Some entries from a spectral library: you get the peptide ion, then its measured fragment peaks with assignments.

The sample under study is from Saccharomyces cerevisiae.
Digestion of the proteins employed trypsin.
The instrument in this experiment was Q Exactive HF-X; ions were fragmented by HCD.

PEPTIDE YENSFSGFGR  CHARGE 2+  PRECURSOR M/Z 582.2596
(84.082 12)
(86.097 28)
(101.072 9)
(110.072 12)
(120.081 24) F immonium
(120.515 8)
(121.229 8)
(123.117 11)
(129.103 23)
(136.076 100) Y immonium
(137.081 9) Y immonium iso1
(140.423 7)
(141.065 14)
(159.076 13)
(200.102 8)
(213.086 9)
(215.177 25)
(215.203 38)
(232.111 20)
(232.138 7) y2
(265.119 47) a2
(293.112 21) b2
(300.126 8)
(403.527 9)
(403.589 11)
(523.261 31) y5
(523.923 9)
(541.330 17)
(567.786 10)
(670.332 13) y6
(757.371 11) y7
(820.938 12)
(871.400 38) y8
(872.414 24)
(1000.451 10) y9
(1113.642 10)
Match probability: 0.99